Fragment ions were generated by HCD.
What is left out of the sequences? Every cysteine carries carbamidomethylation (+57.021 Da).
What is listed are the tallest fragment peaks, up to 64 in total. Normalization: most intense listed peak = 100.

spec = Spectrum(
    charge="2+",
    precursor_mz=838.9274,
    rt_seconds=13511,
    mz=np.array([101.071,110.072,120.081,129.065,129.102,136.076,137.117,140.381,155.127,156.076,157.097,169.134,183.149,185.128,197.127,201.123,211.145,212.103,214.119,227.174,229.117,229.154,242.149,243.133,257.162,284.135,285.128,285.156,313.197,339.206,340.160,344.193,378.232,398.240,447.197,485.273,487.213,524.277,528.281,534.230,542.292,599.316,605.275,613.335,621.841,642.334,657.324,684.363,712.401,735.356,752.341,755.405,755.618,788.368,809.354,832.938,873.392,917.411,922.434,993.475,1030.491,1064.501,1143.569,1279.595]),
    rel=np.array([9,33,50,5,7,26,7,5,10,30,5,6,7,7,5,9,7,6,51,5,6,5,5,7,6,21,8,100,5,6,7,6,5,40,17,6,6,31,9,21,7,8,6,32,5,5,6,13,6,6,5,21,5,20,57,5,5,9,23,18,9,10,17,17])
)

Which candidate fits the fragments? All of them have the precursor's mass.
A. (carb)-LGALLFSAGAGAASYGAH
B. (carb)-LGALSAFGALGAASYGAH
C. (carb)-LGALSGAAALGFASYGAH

Select C ((carb)-LGALSGAAALGFASYGAH). In terms of matched b and y ions, the counts are 10 for A, 11 for B and 20 for C.

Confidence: 0.99
Annotation:
* 101.07 = internal-GA-28
* 110.07 = H immonium
* 120.08 = F immonium
* 129.07 = internal-GA
* 129.10 = a1
* 136.08 = Y immonium
* 156.08 = y1
* 157.10 = b1
* 185.13 = internal-AL
* 201.12 = internal-LS
* 214.12 = b2
* 242.15 = internal-GAL
* 257.16 = a3
* 284.14 = y3
* 285.16 = b3
* 398.24 = b4
* 447.20 = y4
* 485.27 = b5
* 524.28 = b6-18
* 534.23 = y5
* 542.29 = b6
* 605.28 = y6
* 613.34 = b7
* 684.36 = b8
* 752.34 = y7
* 755.41 = b9
* 809.35 = y8
* 922.43 = y9
* 993.48 = y10
* 1064.50 = y11
* 1279.60 = y14